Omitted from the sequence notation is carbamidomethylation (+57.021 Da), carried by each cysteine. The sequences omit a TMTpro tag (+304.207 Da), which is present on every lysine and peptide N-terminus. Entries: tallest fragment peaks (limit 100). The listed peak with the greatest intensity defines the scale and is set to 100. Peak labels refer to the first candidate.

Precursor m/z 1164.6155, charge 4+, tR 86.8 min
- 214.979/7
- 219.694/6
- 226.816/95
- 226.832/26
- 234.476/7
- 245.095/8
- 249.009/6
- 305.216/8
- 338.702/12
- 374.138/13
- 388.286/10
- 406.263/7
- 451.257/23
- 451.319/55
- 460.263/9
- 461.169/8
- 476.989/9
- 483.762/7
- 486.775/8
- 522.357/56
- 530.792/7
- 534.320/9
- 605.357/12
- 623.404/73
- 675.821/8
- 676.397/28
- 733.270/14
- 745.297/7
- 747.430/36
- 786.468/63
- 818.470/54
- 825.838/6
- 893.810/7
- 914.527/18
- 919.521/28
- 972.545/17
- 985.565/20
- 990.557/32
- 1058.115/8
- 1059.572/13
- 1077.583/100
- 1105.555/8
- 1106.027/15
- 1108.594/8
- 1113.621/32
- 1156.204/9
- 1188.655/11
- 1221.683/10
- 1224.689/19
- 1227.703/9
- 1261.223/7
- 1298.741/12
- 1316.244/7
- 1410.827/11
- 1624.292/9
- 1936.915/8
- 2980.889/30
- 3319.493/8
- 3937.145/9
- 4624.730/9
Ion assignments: {"245.10": "int(PM[Oxidation])", "305.22": "tag ion", "374.14": "int(PM[Oxidation]E)", "406.26": "b1", "451.32": "y1", "461.17": "int(SPM[Oxidation]E)", "522.36": "y2", "534.32": "b2", "605.36": "b3", "623.40": "y3", "676.40": "b4", "733.27": "int(PM[Oxidation]ETEE)", "747.43": "b5", "786.47": "y4", "818.47": "b6", "914.53": "y5", "919.52": "b7", "972.55": "b8-H2O", "985.57": "y6", "990.56": "b8", "1059.57": "b9-H2O", "1077.58": "b9", "1113.62": "y8", "1410.83": "y11"}
Shortlist:
- TQAAAATASPM[Oxidation]ETEESLQAAFDKDGVLALGAAQYTAK - 0.99
Calculated mass: 4654.4258 Da; Mass error: +1.5 ppm; Cleavages seen: 17 of 36; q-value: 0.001

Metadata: Sample origin: Bdellovibrio bacteriovorus HD100. Experimental condition: strain: HD100 and K-12 MG1655; material: cell pellet; genotype: wild type; medium: Ca/HEPES buffer. The proteins had been digested by trypsin. Source instrument: Orbitrap Fusion Lumos.